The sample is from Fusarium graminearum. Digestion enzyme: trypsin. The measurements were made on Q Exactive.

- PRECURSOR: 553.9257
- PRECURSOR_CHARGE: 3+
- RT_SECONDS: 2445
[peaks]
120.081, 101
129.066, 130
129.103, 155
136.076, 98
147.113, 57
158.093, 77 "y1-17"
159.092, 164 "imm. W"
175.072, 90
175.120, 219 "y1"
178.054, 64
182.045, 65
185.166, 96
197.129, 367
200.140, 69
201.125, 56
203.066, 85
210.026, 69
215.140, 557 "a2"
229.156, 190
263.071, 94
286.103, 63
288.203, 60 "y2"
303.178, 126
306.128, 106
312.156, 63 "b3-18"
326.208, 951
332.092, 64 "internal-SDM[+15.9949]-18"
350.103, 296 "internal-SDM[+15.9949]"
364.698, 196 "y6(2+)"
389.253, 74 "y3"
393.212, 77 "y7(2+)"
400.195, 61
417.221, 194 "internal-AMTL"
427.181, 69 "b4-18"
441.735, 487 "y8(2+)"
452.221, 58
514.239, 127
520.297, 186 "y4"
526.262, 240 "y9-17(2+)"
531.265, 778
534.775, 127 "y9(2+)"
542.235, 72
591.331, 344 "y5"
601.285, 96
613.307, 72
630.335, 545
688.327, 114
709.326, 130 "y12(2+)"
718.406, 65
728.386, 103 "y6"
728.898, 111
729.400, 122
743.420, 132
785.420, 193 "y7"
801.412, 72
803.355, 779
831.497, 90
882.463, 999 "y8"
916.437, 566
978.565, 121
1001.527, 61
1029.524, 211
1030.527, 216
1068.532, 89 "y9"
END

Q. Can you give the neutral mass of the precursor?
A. That works out to 1658.755 Da: (m/z − 1.00728) × 3.

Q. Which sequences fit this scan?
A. EISDM[+15.9949]WPGHAMTLR
Confidence in the match: 0.99
Other contenders: n/a

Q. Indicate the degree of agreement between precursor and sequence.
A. With a calculated m/z of 553.9254, the error comes to +0.5 ppm.

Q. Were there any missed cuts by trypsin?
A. There are none.

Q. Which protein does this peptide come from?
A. Uncharacterized protein (MDCFG202_LOCUS434260, A0A4U9EL66, Gibberella zeae), residues 115 to 128; number of other genes with the same peptide: 1.